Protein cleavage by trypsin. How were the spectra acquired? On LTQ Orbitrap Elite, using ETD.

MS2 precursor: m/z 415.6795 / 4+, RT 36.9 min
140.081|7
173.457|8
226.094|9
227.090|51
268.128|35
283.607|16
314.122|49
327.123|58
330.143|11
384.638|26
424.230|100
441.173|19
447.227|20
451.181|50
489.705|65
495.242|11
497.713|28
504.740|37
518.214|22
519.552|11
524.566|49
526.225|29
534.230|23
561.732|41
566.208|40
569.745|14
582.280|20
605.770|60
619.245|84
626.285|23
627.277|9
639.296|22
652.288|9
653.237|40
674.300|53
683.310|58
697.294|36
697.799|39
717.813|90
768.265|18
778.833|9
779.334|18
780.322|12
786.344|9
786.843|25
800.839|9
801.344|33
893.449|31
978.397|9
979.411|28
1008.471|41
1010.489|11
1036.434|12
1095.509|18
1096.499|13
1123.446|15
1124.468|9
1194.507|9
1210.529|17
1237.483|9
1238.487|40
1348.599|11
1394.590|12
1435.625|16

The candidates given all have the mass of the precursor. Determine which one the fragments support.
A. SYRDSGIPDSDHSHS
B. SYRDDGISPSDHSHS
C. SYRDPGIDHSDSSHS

A fits best.

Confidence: 99%
Peak identities: y3 +SHS (330.143), z2 +HS (227.090), z3 +S (314.122), z4 +H (451.181), z4 2+ (226.094), z5 +D (566.208), z5 2+ (283.607), z6 +S (653.237), z6 2+ (327.123), z7 +D (768.265), z7 2+ (384.638), z9 +IP (978.397), z9 2+ (489.705), z10 2+ +G (518.214), z11 2+ +S (561.732), z12 +D (1237.483), z12 2+ (619.245), z13 2+ +R (697.294), z14 2+ +Y (778.833), z14 3+ (519.552), c2 +SY (268.128), c3 +R (424.230), c5 +DS (626.285), c6 +G (683.310), c8 +IP (893.449), c8 2+ (447.227), c9 +D (1008.471), c9 2+ (504.740), c10 +S (1095.509), c11 +D (1210.529), c11 2+ (605.770), c12 2+ +H (674.300), c13 2+ +S (717.813), c14 2+ +H (786.344), c14 3+ (524.566), z9+H (979.411), z10+H (1036.434), z12+H (1238.487), z13+H (1394.590), z13 2+ M+1 (697.799)